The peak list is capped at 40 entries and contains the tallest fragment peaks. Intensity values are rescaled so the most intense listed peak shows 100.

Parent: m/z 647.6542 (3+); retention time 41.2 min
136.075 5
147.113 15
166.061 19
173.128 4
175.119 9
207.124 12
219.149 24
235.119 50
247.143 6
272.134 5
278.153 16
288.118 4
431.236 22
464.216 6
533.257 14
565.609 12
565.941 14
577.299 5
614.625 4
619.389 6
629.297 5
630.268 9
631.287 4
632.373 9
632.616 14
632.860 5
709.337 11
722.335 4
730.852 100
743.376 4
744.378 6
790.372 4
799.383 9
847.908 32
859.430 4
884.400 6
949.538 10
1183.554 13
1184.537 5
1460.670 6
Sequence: VFPHPNRMQAGEIGEMK
How sure: 90%
Mods: none
Monoisotopic mass: 1939.9397 Da
Error: +0.6 ppm
Matched intensity: 63%
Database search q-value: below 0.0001
Protein's organism: Mus musculus
Precursor neutral mass: 1939.941 Da
Peaks accounted for: {"730.852": "y13++", "235.119": "internal PH", "847.908": "y15++", "219.149": "a2", "278.153": "y2", "147.113": "y1", "533.257": "y14+++", "565.941": "y15+++ iso1", "565.609": "y15+++", "207.124": "internal PH-CO", "799.383": "y14++", "464.216": "y4", "247.143": "b2", "577.299": "y5", "722.335": "y13-NH3++", "790.372": "y14-H2O++"}

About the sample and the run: The sample is from Mus musculus. Conditions of this sample: strain: NRAS-mutated mouse melanoma cells; material: cultured melanoma cells; medium: HAM F-12 with 10% fetal bovine serum; extract: anti-ARAF immunoprecipitation, on-bead tryptic digest. Peptides were produced with trypsin as the protease. The spectra come from Q Exactive HF-X, and fragmentation was by HCD.